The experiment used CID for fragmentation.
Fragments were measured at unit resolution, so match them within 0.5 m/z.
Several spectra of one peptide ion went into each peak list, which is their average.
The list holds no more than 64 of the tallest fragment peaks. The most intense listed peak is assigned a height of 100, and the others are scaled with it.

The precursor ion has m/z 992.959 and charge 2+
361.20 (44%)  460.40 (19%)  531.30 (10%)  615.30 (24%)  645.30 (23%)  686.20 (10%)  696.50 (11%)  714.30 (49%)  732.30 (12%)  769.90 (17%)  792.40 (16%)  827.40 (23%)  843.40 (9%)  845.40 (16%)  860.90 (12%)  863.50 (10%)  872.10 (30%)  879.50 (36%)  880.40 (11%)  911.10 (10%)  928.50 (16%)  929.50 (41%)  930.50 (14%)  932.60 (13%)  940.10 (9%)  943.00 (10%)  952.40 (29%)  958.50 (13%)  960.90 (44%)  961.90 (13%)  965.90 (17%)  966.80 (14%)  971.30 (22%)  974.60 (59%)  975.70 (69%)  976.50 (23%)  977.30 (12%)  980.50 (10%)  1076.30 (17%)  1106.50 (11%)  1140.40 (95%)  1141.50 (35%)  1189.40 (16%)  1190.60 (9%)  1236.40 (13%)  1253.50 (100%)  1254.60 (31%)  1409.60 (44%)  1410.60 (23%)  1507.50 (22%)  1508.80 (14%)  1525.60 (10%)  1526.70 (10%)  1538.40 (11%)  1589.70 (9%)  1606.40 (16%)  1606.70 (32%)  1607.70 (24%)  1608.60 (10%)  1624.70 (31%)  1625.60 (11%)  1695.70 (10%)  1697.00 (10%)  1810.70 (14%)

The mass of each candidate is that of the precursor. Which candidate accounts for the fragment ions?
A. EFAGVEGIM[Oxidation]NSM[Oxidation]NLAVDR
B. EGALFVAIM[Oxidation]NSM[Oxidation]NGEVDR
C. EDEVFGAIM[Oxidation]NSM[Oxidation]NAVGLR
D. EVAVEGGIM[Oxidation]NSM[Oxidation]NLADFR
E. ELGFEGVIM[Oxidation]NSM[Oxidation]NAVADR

The answer is E. The b and y ions that match come to 5 for A, 4 for B, 5 for C, 4 for D and 21 for E.

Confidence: secure, 99%
Peak identities: 361.20 y3; 531.30 y5; 645.30 y6; 792.40 y7; 879.50 y8; 1140.40 y10; 1253.50 y11; 1409.60 y13; 769.90 y14²⁺; 843.40 y15²⁺; 872.10 y16²⁺; 928.50 y17²⁺; 732.30 b7; 845.40 b8; 1106.50 b10; 1525.60 b14; 1624.70 b15; 1695.70 b16; 1810.70 b17; 615.30 b6-H2O; 714.30 b7-H2O; 827.40 b8-H2O; 1606.70 b15-H2O; 880.40 y8 M+1; 1141.50 y10 M+1; 1254.60 y11 M+1; 1410.60 y13 M+1; 1526.70 b14 M+1; 1625.60 b15 M+1